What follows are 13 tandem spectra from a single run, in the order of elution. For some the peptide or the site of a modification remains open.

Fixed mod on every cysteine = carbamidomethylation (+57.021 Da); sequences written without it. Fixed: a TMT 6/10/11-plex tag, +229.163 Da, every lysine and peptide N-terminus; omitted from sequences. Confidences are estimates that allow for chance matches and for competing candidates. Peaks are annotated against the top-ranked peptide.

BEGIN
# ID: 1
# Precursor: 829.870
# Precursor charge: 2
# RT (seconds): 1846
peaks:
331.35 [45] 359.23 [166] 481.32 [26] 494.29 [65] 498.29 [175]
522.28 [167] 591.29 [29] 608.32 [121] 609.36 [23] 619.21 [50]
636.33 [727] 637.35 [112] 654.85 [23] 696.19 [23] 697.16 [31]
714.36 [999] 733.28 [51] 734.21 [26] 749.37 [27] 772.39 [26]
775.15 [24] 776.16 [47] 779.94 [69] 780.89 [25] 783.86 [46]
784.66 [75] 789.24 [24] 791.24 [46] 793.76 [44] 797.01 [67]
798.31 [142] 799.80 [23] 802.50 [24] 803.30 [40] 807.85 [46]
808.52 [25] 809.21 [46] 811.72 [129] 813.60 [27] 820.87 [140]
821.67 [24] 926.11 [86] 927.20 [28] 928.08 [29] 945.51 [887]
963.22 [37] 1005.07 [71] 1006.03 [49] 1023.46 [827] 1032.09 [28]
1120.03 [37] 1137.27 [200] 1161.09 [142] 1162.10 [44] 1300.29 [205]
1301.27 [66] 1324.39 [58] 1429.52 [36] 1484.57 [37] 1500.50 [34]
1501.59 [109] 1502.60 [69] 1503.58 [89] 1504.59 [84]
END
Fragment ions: 331.35 a1+; 359.23 b1+; 481.32 y3-NH3+; 494.29 a2+; 498.29 y3+; 522.28 b2+; 608.32 a3+; 619.21 b3-NH3+; 636.33 b3+; 637.35 b3+ M+1; 696.19 y5-H2O+; 714.36 y5+; 733.28 b4+; 734.21 b4+ M+1; 802.50 a5+; 820.87 p-H2O++; 926.11 y7+; 927.20 y7+ M+1; 945.51 b6+; 1023.46 y8+; 1137.27 y9+; 1300.29 y10+; 1301.27 y10+ M+1; 1484.57 b10+
Candidate peptides:
* EYNPPDSEYCR (99%)

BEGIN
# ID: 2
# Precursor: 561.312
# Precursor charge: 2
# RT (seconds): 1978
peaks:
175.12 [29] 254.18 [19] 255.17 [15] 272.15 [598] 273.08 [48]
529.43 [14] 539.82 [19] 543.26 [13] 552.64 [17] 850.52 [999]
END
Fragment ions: 175.12 y1+; 254.18 y2-H2O+; 272.15 y2+; 850.52 b6+
Candidate peptides:
* AAYLSDPR (90%)

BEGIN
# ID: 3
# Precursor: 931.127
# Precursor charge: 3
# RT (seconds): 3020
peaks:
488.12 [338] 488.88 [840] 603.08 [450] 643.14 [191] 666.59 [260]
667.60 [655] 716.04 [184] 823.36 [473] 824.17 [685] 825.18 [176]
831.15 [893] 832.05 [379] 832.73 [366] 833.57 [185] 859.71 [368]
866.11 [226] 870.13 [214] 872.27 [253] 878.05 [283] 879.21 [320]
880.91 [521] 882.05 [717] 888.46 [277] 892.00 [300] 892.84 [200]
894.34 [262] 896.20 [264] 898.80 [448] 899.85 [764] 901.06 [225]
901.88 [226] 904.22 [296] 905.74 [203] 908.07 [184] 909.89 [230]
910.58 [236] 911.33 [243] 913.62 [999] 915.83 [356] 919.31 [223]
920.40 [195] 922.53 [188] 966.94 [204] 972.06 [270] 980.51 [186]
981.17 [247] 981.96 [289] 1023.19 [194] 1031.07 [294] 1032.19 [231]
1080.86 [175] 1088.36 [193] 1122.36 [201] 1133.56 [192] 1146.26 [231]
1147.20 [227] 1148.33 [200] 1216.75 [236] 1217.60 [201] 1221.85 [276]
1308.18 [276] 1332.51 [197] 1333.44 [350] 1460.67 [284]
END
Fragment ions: 823.36 b11++; 831.15 y9+; 832.05 y9+ M+1; 859.71 y17++; 880.91 b12++; 972.06 b14-H2O++; 981.17 b14++; 1216.75 b19++; 1332.51 b8+
Candidate peptides:
* SKEGDVEEPTDDSLPTTGDAGGR (90%)

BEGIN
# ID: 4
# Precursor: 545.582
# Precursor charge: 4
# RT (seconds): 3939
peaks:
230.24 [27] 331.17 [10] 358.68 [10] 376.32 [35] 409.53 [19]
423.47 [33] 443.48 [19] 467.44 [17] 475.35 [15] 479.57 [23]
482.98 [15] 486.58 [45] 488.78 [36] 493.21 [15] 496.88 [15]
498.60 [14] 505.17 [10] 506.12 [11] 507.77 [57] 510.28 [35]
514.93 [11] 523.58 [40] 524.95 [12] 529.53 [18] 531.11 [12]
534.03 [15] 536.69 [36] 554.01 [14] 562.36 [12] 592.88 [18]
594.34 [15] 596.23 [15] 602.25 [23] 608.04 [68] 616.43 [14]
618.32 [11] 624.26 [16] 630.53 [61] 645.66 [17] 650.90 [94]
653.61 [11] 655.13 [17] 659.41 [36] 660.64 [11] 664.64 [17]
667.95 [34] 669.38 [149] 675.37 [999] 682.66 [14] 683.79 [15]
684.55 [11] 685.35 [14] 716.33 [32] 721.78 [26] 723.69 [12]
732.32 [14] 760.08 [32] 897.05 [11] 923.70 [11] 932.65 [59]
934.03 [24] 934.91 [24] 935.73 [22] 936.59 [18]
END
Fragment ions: 376.32 y1+; 423.47 b3++; 659.41 y3+; 667.95 y7++
Candidate peptides:
* EKEFNKGPWK (90%)

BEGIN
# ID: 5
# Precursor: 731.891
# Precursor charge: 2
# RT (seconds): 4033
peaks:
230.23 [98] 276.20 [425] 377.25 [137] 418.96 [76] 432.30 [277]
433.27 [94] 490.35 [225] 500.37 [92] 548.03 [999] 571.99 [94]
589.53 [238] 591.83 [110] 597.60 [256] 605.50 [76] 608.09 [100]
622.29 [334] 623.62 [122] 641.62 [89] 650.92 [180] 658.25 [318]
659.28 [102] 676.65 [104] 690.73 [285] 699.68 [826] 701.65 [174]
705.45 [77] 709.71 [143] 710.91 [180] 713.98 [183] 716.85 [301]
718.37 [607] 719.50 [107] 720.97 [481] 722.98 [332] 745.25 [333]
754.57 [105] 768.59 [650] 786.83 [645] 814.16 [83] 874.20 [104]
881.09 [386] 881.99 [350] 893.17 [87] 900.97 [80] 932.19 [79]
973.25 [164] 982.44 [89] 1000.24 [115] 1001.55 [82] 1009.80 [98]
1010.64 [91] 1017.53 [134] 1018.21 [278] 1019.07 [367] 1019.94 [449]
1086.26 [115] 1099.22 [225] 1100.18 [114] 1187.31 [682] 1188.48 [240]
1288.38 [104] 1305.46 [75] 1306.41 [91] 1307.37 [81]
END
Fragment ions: 276.20 y2+; 377.25 b1+; 490.35 b2+; 589.53 b3+; 718.37 b4+; 719.50 b4+ M+1; 722.98 p-H2O++; 745.25 y6+; 874.20 y7+; 973.25 y8+
Candidate peptides:
* FLVEPQEDTR (99%)

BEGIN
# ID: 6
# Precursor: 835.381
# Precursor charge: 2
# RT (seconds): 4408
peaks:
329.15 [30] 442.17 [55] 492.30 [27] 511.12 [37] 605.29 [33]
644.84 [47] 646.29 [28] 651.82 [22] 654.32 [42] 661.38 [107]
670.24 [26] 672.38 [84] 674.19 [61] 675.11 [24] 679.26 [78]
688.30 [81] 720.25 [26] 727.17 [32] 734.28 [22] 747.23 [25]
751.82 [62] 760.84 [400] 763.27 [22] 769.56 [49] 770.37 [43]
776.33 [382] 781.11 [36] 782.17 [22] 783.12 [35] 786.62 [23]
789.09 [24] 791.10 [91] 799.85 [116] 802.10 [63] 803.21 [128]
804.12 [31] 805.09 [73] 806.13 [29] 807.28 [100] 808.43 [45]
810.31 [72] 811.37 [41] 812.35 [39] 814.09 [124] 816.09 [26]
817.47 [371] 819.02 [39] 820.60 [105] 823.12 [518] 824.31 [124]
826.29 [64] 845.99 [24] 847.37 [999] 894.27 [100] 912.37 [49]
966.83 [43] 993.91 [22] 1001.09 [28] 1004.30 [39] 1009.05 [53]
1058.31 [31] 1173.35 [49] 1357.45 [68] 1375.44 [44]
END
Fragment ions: 661.38 b5+; 776.33 b6+; 823.12 y8+; 824.31 y8+ M+1; 847.37 b7+; 894.27 y9+; 1357.45 b13-H2O+; 1375.44 b13+
Candidate peptides:
* GGGPYDAPGGDDSYI (99%)

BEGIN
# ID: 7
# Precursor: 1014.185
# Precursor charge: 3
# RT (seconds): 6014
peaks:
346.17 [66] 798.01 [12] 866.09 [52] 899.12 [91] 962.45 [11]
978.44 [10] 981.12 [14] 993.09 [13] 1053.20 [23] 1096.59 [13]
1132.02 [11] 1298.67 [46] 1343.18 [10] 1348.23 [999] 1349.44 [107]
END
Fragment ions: 346.17 y3+; 866.09 y14-H2O++; 1298.67 b22++; 1348.23 b23++
Candidate peptides:
* VAPAPAAADAEVEQTDAESKDAVPTE (60%)

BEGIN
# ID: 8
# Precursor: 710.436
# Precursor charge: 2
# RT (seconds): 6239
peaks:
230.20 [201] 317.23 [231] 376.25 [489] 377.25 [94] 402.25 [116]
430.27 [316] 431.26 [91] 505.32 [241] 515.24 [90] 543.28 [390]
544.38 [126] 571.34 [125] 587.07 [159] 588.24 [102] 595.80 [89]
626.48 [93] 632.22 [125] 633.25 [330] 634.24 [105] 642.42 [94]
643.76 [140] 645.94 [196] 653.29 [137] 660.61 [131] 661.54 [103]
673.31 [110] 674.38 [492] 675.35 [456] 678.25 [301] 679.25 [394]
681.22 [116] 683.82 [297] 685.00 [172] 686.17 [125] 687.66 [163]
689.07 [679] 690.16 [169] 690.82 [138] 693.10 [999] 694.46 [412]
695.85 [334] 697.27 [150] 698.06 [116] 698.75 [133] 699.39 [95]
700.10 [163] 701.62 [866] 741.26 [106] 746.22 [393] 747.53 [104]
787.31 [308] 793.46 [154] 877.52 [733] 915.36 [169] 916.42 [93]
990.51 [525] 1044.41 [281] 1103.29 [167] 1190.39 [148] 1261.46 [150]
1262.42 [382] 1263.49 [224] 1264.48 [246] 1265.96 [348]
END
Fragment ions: 317.23 b1+; 376.25 y1+; 377.25 y1+ M+1; 402.25 a2+; 430.27 b2+; 431.26 b2+ M+1; 505.32 y2+; 515.24 a3+; 543.28 b3+; 544.38 b3+ M+1; 633.25 y3+; 634.24 y3+ M+1; 674.38 b4+; 701.62 p-H2O++; 746.22 y4+; 787.31 b5+; 877.52 y5+; 915.36 b6+; 916.42 b6+ M+1; 990.51 y6+; 1044.41 b7+
Candidate peptides:
* SIIMLQEK (99%)

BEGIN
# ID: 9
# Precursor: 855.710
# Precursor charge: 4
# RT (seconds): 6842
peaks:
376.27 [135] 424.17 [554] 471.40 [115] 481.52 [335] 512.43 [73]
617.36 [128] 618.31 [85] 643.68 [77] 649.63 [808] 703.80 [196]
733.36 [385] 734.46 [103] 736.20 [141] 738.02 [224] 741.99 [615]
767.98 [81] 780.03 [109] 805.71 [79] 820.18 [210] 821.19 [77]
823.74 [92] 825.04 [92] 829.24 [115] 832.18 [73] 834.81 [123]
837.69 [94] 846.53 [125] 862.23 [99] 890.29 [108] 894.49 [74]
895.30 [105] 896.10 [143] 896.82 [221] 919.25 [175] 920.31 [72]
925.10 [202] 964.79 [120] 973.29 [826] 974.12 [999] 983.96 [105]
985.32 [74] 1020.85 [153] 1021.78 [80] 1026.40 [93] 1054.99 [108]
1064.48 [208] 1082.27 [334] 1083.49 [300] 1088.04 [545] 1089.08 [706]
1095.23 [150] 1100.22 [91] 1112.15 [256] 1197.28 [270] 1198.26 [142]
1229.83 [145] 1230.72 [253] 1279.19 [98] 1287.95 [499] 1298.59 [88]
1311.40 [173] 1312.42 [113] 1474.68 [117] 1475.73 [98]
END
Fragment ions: 376.27 y1+; 424.17 y3++; 481.52 y4++; 649.63 y11+++; 703.80 y12+++; 733.36 y2+; 734.46 y2+ M+1; 738.02 b10++; 741.99 y13+++; 767.98 y7++; 780.03 y14+++; 805.71 b12-H2O++; 832.18 y8++; 846.53 y3+; 862.23 b5+; 919.25 b6+; 920.31 b6+ M+1; 925.10 y10++; 973.29 y11++; 983.96 y19+++; 1054.99 y12++; 1082.27 b7+; 1112.15 y13++; 1197.28 b8+; 1198.26 b8+ M+1; 1229.83 b17++; 1287.95 b18++; 1311.40 b9+; 1312.42 b9+ M+1; 1474.68 b10+; 1475.73 b10+ M+1
Candidate peptides:
* IQFDEGYDNYPGQEKTDDLKK (99%)

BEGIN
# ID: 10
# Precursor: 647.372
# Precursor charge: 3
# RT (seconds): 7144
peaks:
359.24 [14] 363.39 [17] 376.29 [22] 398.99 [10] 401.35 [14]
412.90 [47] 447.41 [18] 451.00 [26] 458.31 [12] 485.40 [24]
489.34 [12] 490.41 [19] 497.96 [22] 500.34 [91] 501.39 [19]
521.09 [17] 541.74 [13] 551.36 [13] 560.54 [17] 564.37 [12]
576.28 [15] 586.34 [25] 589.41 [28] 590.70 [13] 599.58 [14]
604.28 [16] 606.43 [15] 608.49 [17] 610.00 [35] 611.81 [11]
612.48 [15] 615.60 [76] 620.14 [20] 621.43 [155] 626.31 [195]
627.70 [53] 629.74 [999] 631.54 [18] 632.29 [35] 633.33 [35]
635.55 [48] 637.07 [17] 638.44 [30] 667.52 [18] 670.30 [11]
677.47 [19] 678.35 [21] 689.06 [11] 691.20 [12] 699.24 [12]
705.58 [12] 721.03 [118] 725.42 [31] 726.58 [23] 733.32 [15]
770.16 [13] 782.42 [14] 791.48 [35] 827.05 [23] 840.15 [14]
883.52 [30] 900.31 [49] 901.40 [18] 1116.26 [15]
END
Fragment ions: 412.90 y7++; 451.00 b4++; 725.42 y6+
Candidate peptides:
* KTIVTDVFQGSMR (90%)

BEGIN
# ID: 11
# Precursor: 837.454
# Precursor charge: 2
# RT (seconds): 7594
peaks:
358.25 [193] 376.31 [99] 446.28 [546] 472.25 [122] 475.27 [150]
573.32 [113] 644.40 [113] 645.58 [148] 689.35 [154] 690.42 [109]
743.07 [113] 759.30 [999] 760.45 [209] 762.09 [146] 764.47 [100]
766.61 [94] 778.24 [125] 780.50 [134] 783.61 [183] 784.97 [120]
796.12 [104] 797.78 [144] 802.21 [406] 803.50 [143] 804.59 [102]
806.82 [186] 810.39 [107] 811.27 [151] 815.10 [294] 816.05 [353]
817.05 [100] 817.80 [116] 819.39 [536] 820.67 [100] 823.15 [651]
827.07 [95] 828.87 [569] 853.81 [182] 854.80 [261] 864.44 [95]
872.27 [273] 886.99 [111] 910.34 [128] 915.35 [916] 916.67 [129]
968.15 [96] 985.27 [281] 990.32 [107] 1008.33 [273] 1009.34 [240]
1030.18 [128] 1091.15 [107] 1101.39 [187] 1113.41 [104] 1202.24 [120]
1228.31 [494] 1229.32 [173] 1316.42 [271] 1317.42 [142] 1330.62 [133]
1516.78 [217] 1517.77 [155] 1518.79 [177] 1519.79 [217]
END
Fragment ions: 358.25 b1+; 446.28 y4+; 472.25 b2+; 573.32 b3+; 644.40 b4+; 689.35 y6+; 759.30 b5+; 760.45 b5+ M+1; 802.21 y7+; 872.27 b6+; 915.35 y8+; 985.27 b7+; 1030.18 y9+; 1101.39 y10+; 1113.41 b8+; 1202.24 y11+; 1228.31 b9+; 1229.32 b9+ M+1; 1316.42 y12+; 1317.42 y12+ M+1
Candidate peptides:
* QNTADILQDLTGR (99%)

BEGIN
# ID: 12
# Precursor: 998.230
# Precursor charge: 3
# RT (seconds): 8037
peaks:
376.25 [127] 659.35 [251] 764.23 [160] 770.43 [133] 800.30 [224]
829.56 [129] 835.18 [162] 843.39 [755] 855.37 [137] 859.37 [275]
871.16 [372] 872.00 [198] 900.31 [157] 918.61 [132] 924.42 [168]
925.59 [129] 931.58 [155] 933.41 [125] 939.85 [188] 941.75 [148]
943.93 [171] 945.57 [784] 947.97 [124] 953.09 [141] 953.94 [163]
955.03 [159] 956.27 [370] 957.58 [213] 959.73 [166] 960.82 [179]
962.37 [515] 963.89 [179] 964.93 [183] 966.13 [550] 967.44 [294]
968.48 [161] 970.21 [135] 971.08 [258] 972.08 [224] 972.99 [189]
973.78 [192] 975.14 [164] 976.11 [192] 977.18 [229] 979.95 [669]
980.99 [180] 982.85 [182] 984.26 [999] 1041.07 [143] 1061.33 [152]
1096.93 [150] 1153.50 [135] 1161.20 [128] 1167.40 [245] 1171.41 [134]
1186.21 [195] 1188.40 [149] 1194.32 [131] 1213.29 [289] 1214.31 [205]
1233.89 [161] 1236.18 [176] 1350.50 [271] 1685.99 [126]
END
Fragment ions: 376.25 y1+; 659.35 y4+; 770.43 y5-H2O+; 800.30 b5+; 843.39 y11++; 855.37 y19+++; 859.37 y6+; 871.16 b6+; 872.00 b6+ M+1; 945.57 b13++; 956.27 y13++; 967.44 b7-NH3+; 968.48 b7-NH3+ M+1; 984.26 b7+; 1061.33 y15++; 1096.93 y16++; 1161.20 y17++; 1167.40 b17++; 1685.99 y11+
Candidate peptides:
* LSLEQALPPEPKEENAEPVSK (99%)

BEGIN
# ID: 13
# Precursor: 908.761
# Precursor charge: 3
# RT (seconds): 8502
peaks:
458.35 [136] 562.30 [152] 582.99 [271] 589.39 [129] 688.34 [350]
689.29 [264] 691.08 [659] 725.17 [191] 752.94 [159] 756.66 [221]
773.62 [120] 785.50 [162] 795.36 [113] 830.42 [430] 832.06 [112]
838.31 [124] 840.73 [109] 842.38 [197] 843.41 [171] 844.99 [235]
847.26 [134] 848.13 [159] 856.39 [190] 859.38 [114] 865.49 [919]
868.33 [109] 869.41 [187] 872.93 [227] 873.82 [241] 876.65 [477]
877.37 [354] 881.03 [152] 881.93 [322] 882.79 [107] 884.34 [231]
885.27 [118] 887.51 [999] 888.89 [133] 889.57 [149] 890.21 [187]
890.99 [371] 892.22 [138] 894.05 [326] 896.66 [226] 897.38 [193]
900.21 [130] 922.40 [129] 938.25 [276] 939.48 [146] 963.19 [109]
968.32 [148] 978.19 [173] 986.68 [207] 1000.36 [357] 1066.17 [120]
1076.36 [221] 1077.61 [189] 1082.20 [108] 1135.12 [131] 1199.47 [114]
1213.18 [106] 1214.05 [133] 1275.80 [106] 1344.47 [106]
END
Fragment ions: 458.35 b2+; 562.30 y6+; 582.99 b8++; 589.39 b3+; 688.34 b4+; 691.08 b10++; 725.17 y7+; 785.50 b5+; 894.05 b13++; 922.40 b6+ or b14++; 938.25 y10+; 1000.36 b16++; 1082.20 b17++; 1275.80 b22++; 1344.47 y13+
Candidate peptides:
* LDMVPHLETDMM[Oxidation]QGGVYGSGGER (85%)
* LDMVPHLETDM[Oxidation]MQGGVYGSGGER (15%)
The fragments leave the site open.

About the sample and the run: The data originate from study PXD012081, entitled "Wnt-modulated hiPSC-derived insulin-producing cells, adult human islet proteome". Sample source (organism): Homo sapiens. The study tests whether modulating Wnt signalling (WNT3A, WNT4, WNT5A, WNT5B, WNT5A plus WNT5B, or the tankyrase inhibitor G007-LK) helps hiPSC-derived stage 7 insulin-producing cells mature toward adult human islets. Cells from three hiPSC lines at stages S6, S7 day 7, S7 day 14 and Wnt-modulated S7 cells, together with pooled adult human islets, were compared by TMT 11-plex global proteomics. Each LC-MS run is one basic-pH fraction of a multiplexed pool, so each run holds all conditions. The digesting enzyme was trypsin. For these measurements the instrument was Orbitrap Fusion and fragmentation was done by CID. Fragment tolerance: 0.5 m/z.